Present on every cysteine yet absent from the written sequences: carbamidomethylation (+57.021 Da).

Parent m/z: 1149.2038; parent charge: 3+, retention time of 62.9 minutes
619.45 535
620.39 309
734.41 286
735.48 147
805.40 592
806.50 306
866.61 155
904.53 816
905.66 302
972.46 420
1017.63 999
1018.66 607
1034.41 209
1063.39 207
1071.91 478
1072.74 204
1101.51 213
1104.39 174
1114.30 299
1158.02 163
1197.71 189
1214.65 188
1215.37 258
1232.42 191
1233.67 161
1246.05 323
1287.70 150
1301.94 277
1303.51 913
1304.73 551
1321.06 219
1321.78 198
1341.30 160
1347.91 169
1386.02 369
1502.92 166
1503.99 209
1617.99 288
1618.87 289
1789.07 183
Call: FGSHGEGNGQFNAPTGVAVDSNGNIIVADWGNSR as its M+1 isotope
Probability correct: 80%
Alternative assignments: FGSHGEGNGQFNAPTGVAVDSN(deam)GNIIVADWGNSR, probability 5%
Peaks accounted for (top candidate):
619.45 535 y5
620.39 309 unassigned
734.41 286 y6
735.48 147 y6 M+1
805.40 592 y7
806.50 306 y7 M+1
866.61 155 unassigned
904.53 816 y8
905.66 302 y8 M+1
972.46 420 unassigned
1017.63 999 y9
1018.66 607 y9 M+1
1034.41 209 unassigned
1063.39 207 unassigned
1071.91 478 y21(2+)
1072.74 204 unassigned
1101.51 213 unassigned
1104.39 174 unassigned
1114.30 299 unassigned
1158.02 163 b24(2+)
1197.71 189 unassigned
1214.65 188 b25(2+) or b12-18
1215.37 258 unassigned
1232.42 191 b12
1233.67 161 unassigned
1246.05 323 unassigned
1287.70 150 unassigned
1301.94 277 y25(2+) or y12
1303.51 913 b13
1304.73 551 unassigned
1321.06 219 b27(2+)
1321.78 198 unassigned
1341.30 160 unassigned
1347.91 169 unassigned
1386.02 369 unassigned
1502.92 166 y14
1503.99 209 unassigned
1617.99 288 y15
1618.87 289 y15 M+1
1789.07 183 unassigned

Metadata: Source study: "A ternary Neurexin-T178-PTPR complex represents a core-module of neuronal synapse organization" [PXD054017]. Species in the dataset: Mus musculus and Rattus norvegicus. Sample conditions: material: brain membrane fraction; treatment: affinity purification with anti-RTN4R; method: Orbitrap Elite, CID top10. Proteins were proteolysed with trypsin. Expect fragment mass errors of up to 0.5 m/z.